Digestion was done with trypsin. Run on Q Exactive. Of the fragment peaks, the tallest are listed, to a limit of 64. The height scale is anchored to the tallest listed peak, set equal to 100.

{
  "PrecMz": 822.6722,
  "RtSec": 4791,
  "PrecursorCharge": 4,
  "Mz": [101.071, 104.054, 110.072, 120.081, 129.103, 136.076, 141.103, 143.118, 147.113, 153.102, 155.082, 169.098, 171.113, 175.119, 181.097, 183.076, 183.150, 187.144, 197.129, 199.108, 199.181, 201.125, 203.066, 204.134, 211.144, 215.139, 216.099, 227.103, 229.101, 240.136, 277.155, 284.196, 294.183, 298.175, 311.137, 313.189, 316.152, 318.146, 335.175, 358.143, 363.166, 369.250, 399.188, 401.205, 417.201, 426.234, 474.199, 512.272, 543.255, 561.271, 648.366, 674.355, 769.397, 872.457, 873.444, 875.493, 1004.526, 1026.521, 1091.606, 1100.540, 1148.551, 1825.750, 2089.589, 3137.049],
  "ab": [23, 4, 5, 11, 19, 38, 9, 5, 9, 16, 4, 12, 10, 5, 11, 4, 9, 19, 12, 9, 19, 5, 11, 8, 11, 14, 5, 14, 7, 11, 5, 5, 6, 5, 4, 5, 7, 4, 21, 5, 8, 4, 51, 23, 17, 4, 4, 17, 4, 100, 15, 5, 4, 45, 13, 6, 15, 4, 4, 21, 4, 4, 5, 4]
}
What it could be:
* SDITITDPLSQGILAQAQYATPMPTIPEMGK	very likely
Modifications: none
Monoisotopic mass: 3286.6465 Da
Intensity explained: 72%
Bond coverage: 10 of 30
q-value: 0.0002
Protein: Maltodextrin-binding protein (HMPREF9195_02129, A0AA87NKD9)
Measured neutral mass: 3286.660 Da
Order taken from the database: S1-D2, I5-T21, P22-M23, P24-T25, P27-E28
Marked peaks: 101.071 immonium Q | 104.054 immonium M | 129.103 y1-H2O | 136.076 immonium Y | 143.118 GI-CO internal | 147.113 y1 | 171.113 GI internal | 181.097 TP-H2O internal | 183.150 PL-CO internal | 187.144 IT-CO internal | 197.129 IT-H2O internal | 199.108 TP internal | 201.125 LS internal | 203.066 b2 | 204.134 y2 | 211.144 PL internal | 215.139 IT internal | 216.099 SQ internal | 227.103 PE internal | 229.101 PM internal | 284.196 GIL internal | 298.175 PLS internal | 313.189 LAQ internal | 316.152 b3 | 318.146 y3-NH3 | 335.175 y3 | 358.143 PEM internal | 363.166 AQY internal | 399.188 b4-H2O | 417.201 b4 | 426.234 PLSQ internal | 512.272 b5-H2O | 543.255 y5-H2O | 561.271 y5 | 674.355 y6 | 872.457 y8 | 1100.540 y10